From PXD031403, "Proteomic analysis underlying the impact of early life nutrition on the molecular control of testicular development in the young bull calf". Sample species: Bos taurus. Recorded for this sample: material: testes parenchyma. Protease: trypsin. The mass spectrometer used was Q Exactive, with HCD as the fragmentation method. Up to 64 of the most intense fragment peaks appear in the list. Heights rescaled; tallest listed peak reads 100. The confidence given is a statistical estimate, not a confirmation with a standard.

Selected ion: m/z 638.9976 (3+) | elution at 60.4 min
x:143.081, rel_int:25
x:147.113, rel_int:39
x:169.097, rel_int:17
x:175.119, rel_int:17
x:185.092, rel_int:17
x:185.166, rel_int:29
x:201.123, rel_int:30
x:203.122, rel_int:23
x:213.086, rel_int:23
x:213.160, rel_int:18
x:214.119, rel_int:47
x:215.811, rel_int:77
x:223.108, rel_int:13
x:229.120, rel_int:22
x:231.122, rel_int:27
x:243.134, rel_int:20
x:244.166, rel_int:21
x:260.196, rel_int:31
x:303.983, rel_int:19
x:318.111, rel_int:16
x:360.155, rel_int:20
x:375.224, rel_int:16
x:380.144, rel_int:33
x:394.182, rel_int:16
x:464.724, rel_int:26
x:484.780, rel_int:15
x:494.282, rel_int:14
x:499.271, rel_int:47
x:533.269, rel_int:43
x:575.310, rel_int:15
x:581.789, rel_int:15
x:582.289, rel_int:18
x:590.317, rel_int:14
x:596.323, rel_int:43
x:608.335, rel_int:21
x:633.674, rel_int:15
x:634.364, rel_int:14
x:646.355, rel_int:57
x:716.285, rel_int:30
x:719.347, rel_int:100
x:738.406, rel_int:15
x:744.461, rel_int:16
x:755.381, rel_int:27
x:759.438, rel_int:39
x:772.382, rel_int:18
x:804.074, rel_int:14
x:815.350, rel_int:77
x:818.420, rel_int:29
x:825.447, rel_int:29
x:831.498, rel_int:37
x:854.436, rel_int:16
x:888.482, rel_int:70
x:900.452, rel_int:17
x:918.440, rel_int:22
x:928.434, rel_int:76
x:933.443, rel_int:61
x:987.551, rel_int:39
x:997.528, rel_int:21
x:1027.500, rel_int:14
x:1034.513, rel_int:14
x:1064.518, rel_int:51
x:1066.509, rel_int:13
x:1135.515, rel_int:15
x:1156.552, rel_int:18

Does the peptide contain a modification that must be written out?
No modification to report.

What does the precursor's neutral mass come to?
Neutral mass: 1913.971 Da; formula: (m/z − 1.00728) × 3.

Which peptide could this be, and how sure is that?
EERGDEVLVELAENGKK
Certainty: 99%

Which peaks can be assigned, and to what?
| m/z | ion |
|---|---|
| 815.350 | b7 |
| 928.434 | b8 |
| 888.482 | y8 |
| 646.355 | y6 |
| 759.438 | y7 |
| 147.113 | y1 |
| 987.551 | y9 |
| 716.285 | b6 |
| 464.724 | b8++ |
| 1156.552 | b10 |
| 575.310 | y5 |
| 1027.500 | b9 |
| 494.282 | y9++ |
Likely interfering peptide: AAAMDVWADTAR, charge 2, m/z 639.30; its peaks: b2 143.081, y1 175.119, b3 214.119, y5 533.269, y6 719.347, y7 818.420, y8 933.443